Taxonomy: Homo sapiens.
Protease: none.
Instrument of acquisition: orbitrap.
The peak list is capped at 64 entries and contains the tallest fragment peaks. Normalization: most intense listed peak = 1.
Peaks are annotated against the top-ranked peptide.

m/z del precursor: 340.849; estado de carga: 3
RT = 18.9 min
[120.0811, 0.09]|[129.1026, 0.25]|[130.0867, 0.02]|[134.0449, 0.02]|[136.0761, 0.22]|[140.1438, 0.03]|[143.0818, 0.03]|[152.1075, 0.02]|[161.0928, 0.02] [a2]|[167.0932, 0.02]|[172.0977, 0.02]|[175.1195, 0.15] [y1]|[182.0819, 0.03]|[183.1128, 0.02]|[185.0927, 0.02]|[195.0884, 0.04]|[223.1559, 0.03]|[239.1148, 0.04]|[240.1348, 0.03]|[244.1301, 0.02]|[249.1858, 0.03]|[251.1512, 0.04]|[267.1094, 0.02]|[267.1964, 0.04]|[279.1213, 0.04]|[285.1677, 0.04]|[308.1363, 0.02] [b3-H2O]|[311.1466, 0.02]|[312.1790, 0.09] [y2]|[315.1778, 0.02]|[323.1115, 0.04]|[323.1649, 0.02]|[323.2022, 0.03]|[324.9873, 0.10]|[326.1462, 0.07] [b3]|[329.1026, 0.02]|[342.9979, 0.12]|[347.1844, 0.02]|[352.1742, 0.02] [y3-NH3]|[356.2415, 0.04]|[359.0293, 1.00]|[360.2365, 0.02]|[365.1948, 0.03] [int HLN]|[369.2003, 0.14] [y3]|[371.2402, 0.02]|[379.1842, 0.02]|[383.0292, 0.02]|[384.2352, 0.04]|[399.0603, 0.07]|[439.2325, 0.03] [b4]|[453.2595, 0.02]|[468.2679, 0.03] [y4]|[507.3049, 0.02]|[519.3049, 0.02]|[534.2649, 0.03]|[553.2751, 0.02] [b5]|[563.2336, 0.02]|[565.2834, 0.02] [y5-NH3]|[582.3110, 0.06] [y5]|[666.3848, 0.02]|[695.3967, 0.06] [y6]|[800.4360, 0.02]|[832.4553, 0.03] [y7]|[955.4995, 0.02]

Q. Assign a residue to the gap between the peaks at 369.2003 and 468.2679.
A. The spacing of 99.0676 matches valine (V), whose residue mass is 99.0684.

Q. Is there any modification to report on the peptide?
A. Negative.

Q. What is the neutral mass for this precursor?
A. 1019.525 Da, obtained as 3 × (m/z − 1.00728).

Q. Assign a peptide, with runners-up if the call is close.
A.
1) STHLNVGHR, probability 0.99